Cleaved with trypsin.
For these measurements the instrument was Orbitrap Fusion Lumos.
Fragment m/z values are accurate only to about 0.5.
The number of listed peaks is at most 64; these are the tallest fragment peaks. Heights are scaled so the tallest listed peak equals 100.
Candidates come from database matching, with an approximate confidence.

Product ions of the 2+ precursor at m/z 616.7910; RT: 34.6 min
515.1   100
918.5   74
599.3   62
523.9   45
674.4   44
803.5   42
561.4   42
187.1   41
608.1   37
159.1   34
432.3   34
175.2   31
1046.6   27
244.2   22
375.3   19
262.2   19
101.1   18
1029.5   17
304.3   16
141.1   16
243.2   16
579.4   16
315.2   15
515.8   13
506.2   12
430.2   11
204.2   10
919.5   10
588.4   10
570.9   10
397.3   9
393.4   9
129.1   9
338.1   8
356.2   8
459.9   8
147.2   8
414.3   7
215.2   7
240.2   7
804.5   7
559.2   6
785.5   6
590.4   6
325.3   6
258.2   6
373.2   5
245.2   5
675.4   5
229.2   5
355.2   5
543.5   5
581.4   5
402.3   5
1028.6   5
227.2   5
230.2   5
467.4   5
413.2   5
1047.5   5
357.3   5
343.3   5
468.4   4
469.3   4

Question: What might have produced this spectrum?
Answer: GEQDELEKER [0.99]

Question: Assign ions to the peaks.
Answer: {"y7": 918.5, "y8^2+": 523.9, "y5": 674.4, "y6": 803.5, "y4": 561.4, "b2": 187.1, "precursor-H2O^2+": 608.1, "a2": 159.1, "y3": 432.3, "y1": 175.2, "y8": 1046.6, "y8-NH3": 1029.5, "y2": 304.3, "y9-H2O^2+": 579.4, "b3": 315.2, "b4": 430.2, "y7 13C": 919.5, "y9^2+": 588.4, "y6-H2O^2+": 393.4, "y5^2+": 338.1, "y7^2+": 459.9, "y3-H2O": 414.3, "y6 13C": 804.5, "b5": 559.2, "y6-H2O": 785.5, "y5 13C": 675.4, "y4-H2O": 543.5, "y8-H2O": 1028.6, "b4-NH3": 413.2, "y8 13C": 1047.5}

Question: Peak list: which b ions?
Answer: b2, b3, b4 and b5.